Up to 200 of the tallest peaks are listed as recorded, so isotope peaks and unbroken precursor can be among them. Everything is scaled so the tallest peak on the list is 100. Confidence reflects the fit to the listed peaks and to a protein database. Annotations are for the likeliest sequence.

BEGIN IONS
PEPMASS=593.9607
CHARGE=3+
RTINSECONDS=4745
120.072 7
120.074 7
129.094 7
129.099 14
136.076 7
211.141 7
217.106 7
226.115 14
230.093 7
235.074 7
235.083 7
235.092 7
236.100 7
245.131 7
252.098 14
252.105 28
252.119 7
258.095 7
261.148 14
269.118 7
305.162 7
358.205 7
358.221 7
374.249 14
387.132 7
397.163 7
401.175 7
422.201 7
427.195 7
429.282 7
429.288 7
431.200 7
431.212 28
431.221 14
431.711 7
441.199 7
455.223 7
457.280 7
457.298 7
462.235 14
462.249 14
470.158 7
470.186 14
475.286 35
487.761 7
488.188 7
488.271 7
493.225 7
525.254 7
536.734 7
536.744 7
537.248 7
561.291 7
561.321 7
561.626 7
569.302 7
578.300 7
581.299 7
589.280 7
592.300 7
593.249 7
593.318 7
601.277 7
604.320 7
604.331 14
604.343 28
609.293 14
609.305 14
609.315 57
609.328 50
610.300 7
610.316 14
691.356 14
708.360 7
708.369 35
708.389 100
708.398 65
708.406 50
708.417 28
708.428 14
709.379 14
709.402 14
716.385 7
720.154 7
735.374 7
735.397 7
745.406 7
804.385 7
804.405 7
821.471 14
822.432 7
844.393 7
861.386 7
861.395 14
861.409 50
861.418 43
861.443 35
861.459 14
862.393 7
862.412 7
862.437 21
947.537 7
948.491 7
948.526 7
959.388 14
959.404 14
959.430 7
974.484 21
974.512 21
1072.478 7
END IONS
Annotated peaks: y4 = 475.29, y5 = 604.33, y6 = 735.37, y8 = 959.39, y9 = 1072.48, y9 2+ = 536.74, b2 = 252.11, b4 = 462.25, b5 = 609.32, b5 2+ = 305.16, b6 = 708.39, b7 = 821.47, y4-H2O = 457.28, y7-H3PO4 = 804.39, y8-H3PO4 = 861.41, y8-H3PO4 2+ = 431.21, y9-H3PO4 = 974.51, y9-H3PO4 2+ = 487.76, b2-NH3 = 235.08, b6-NH3 = 691.36, b8-NH3 = 861.46, p-H3PO4 3+ = 561.29, y8-H3PO4 2+ isotope = 431.71, y9 2+ isotope = 537.25, p-H3PO4 3+ isotope = 561.63, b5 isotope = 610.32
Candidates, best first:
  NHPLFVIGS[Phospho]METLNK, probability 99%
Mods: phosphorylation on S9
Mass error: +9.9 ppm
Bond coverage: 8 of 14
Protein's organism: Chlamydomonas reinhardtii
Cleavage: one end was not made by the enzyme
Residues the ladder does not order: N1-H2, P3-L4, G8-S9, T12-K15

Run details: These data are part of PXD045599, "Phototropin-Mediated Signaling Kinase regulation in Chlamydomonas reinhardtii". Species: Chlamydomonas reinhardtii. Phosphoproteomics of Chlamydomonas reinhardtii wild type and phototropin mutant cells to find kinases in the phototropin signaling pathway. Cells were dark acclimated and then exposed to blue light. Digestion protease: trypsin. Acquisition was done on TripleTOF 5600.